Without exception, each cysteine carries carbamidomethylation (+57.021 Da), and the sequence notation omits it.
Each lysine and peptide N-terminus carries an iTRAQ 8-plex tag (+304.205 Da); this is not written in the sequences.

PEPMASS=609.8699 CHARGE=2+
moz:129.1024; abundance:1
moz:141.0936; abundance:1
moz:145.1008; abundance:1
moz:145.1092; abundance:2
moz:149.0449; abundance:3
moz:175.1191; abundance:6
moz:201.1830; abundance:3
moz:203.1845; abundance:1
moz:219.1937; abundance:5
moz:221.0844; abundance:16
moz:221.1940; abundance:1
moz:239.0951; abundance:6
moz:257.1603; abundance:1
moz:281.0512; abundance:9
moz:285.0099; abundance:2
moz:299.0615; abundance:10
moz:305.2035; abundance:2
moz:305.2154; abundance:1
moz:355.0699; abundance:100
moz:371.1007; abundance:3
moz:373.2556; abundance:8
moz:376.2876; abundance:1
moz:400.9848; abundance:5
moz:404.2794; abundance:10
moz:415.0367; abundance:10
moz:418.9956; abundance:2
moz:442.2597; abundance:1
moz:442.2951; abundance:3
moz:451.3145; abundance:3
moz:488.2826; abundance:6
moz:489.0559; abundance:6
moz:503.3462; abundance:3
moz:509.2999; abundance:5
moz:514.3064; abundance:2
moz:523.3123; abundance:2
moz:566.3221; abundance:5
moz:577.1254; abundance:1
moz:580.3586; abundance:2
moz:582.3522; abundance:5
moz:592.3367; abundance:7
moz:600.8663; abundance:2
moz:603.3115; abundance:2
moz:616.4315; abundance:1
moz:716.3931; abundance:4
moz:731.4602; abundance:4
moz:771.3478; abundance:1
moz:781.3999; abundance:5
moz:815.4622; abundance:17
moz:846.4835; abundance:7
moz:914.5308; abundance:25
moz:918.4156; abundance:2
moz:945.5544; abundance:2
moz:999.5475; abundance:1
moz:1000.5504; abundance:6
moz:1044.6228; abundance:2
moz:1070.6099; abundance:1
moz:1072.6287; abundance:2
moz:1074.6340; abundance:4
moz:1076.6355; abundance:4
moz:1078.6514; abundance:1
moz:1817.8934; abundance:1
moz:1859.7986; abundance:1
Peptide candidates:
- VVIDDVVR (99%)
Error: -2.8 ppm
Explained intensity: 22%
Measured neutral mass: 1217.725 Da
Assignments: y1 = 175.1191; y3 = 373.2556; y4 = 488.2826; y5 = 603.3115; y6 = 716.3931; y7 = 815.4622; b1 = 404.2794; b2 = 503.3462; b3 = 616.4315; b4 = 731.4602; b5 = 846.4835; b6 = 945.5544; b7 = 1044.6228; y2-NH3 = 257.1603; a1 = 376.2876; prec-H2O^2 = 600.8663; cleaved tag = 305.2154

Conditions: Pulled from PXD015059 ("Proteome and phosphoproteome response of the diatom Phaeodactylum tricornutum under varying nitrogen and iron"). Taxon: Phaeodactylum tricornutum. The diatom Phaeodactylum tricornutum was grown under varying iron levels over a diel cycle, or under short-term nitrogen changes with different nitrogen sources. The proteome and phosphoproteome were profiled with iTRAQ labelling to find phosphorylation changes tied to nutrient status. Experimental condition: material: cells; fraction: fraction 4. The instrument was LTQ Orbitrap Velos.